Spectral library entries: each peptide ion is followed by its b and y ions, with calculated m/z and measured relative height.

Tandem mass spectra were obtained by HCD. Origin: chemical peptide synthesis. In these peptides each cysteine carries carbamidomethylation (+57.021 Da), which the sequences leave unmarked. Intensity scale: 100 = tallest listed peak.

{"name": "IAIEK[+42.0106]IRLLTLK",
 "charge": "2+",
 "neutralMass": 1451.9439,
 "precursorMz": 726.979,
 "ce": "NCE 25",
 "peak_list": {"147.113": [61, "y1"],"185.128": [29, "b2"],"260.197": [50, "y2"],"298.213": [12, "b3"],"361.245": [46, "y3"],"427.255": [7, "b4"],"490.319": [10, "b8^2"],"513.855": [10, "y8^2"],"578.377": [27, "y9^2"],"597.384": [54, "b10^2"],"634.919": [100, "y10^2"],"670.437": [83, "y11^2"],"743.514": [35, "y6"],"856.598": [33, "y7"],"866.546": [10, "b7"],"979.630": [14, "b8"],"1026.703": [25, "y8"],"1092.714": [67, "b9"],"1155.746": [50, "y9"],"1193.762": [69, "b10"],"1268.830": [13, "y10"],"1306.846": [98, "b11"]}}

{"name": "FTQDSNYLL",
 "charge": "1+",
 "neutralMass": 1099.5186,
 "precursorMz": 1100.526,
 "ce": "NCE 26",
 "peak_list": {"377.182": [6, "b3"],"492.209": [28, "b4"],"579.241": [16, "b5"],"693.284": [32, "b6"],"852.410": [8, "y7"],"856.347": [100, "b7"],"969.431": [43, "b8"]}}

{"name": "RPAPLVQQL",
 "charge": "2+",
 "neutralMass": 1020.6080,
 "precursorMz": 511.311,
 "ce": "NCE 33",
 "peak_list": {"132.102": [10, "y1"],"211.629": [4, "b4^2"],"254.161": [6, "b2"],"260.160": [12, "y2"],"268.171": [1, "b5^2"],"317.705": [8, "b6^2"],"325.198": [11, "b3"],"381.735": [6, "b7^2"],"388.219": [2, "y3"],"422.251": [1, "b4"],"445.764": [3, "b8^2"],"535.335": [83, "b5"],"634.404": [100, "b6"],"762.462": [68, "b7"],"890.521": [11, "b8"]}}

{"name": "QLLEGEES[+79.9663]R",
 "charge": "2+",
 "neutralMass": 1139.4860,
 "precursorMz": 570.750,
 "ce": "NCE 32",
 "peak_list": {"175.119": [42, "y1"],"242.150": [91, "b2"],"342.117": [16, "y2"],"355.234": [44, "b3"],"657.224": [100, "y5"],"786.267": [48, "y6"],"899.351": [67, "y7"]}}

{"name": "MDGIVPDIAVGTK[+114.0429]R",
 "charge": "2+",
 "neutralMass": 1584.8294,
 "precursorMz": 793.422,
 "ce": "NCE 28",
 "peak_list": {"175.119": [1, "y1"],"247.075": [2, "b2"],"304.096": [10, "b3"],"417.180": [18, "b4"],"516.249": [9, "b5"],"535.801": [11, "y9^2"],"575.326": [6, "y4"],"585.336": [7, "y10^2"],"674.394": [4, "y5"],"745.432": [8, "y6"],"841.412": [2, "b8"],"858.516": [5, "y7"],"912.450": [1, "b9"],"973.543": [2, "y8"],"1070.595": [100, "y9"],"1169.664": [15, "y10"]}}

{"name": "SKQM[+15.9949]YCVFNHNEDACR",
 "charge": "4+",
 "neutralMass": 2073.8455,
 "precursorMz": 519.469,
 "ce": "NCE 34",
 "peak_list": {"175.119": [30, "y1"],"216.134": [26, "b2"],"246.118": [5, "b4^2"],"327.649": [10, "b5^2"],"335.150": [15, "y2"],"344.193": [20, "b3"],"406.187": [74, "y3"],"407.665": [3, "b6^2"],"451.183": [100, "y7^2"],"474.528": [3, "y11^3"],"508.204": [55, "y8^2"],"521.214": [40, "y4"],"581.738": [94, "y9^2"],"631.273": [72, "y10^2"],"650.256": [44, "y5"],"654.292": [27, "b5"],"663.278": [7, "y15^3"],"711.288": [36, "y11^2"],"764.299": [99, "y6"],"792.820": [8, "y12^2"],"814.322": [12, "b6"],"901.358": [31, "y7"],"913.391": [6, "b7"],"1015.401": [23, "y8"],"1162.469": [11, "y9"]}}

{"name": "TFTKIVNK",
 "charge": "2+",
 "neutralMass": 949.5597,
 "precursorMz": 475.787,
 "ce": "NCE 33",
 "peak_list": {"147.113": [32, "y1"],"249.123": [37, "b2"],"261.156": [42, "y2"],"301.205": [4, "y5^2"],"350.171": [8, "b3"],"351.729": [11, "y6^2"],"360.224": [34, "y3"],"425.263": [24, "y7^2"],"473.308": [35, "y4"],"478.266": [4, "b4"],"591.350": [14, "b5"],"601.403": [28, "y5"],"690.419": [8, "b6"],"702.451": [100, "y6"],"804.461": [3, "b7"],"849.519": [10, "y7"]}}

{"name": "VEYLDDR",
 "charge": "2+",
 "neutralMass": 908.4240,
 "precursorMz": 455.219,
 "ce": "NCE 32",
 "peak_list": {"175.119": [38, "y1"],"229.118": [49, "b2"],"259.632": [2, "y4^2"],"290.146": [78, "y2"],"341.164": [1, "y5^2"],"392.182": [5, "b3"],"405.173": [26, "y3"],"518.257": [29, "y4"],"681.320": [100, "y5"],"810.363": [30, "y6"]}}

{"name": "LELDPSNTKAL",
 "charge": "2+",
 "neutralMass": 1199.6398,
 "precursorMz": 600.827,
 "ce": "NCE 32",
 "peak_list": {"132.102": [4, "y1"],"203.139": [4, "y2"],"243.134": [100, "b2"],"331.234": [8, "y3"],"356.218": [6, "b3"],"365.708": [25, "y7^2"],"423.222": [2, "y8^2"],"432.282": [5, "y4"],"471.245": [11, "b4"],"535.280": [1, "b10^2"],"544.285": [2, "y10^2"],"546.325": [4, "y5"],"633.357": [6, "y6"],"730.409": [93, "y7"],"845.436": [22, "y8"],"870.420": [2, "b8"],"958.520": [30, "y9"],"1069.552": [4, "b10"],"1087.563": [9, "y10"]}}

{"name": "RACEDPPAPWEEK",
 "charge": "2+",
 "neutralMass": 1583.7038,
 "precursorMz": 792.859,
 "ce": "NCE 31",
 "peak_list": {"147.113": [6, "y1"],"276.155": [8, "y2"],"365.153": [2, "b6^2"],"405.198": [5, "y3"],"449.198": [2, "b8^2"],"497.724": [2, "b9^2"],"517.219": [3, "b4"],"591.277": [3, "y4"],"632.246": [100, "b5"],"688.330": [24, "y5"],"729.298": [4, "b6"],"759.367": [3, "y6"],"856.420": [4, "y7"],"897.388": [38, "b8"],"953.473": [51, "y8"],"1180.520": [4, "b10"],"1309.563": [5, "b11"],"1438.606": [3, "b12"]}}

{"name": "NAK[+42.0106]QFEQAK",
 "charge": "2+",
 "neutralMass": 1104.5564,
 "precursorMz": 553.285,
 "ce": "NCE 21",
 "peak_list": {"147.113": [13, "y1"],"186.087": [31, "b2"],"218.150": [15, "y2"],"346.208": [16, "y3"],"356.193": [72, "b3"],"460.745": [77, "y7^2"],"475.251": [22, "y4"],"484.251": [16, "b4"],"496.264": [42, "y8^2"],"622.320": [54, "y5"],"631.320": [11, "b5"],"750.378": [100, "y6"],"760.362": [12, "b6"],"888.421": [6, "b7"],"920.484": [69, "y7"],"959.458": [10, "b8"],"991.521": [3, "y8"]}}

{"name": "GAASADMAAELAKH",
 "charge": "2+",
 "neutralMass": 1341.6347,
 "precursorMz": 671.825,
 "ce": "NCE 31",
 "peak_list": {"129.066": [39, "b2"],"156.077": [100, "y1"],"200.103": [53, "b3"],"284.172": [32, "y2"],"287.135": [38, "b4"],"355.209": [33, "y3"],"358.172": [16, "b5"],"435.729": [7, "y8^2"],"468.293": [26, "y4"],"473.199": [16, "b6"],"493.242": [14, "y9^2"],"528.761": [20, "y10^2"],"572.277": [65, "y11^2"],"597.336": [24, "y5"],"604.240": [12, "b7"],"607.795": [56, "y12^2"],"643.314": [7, "y13^2"],"668.373": [55, "y6"],"675.277": [9, "b8"],"739.410": [65, "y7"],"746.314": [5, "b9"],"870.450": [40, "y8"],"875.356": [5, "b10"],"985.477": [73, "y9"],"988.440": [5, "b11"],"1056.514": [44, "y10"],"1059.478": [4, "b12"],"1143.546": [34, "y11"],"1187.573": [1, "b13"],"1214.583": [10, "y12"]}}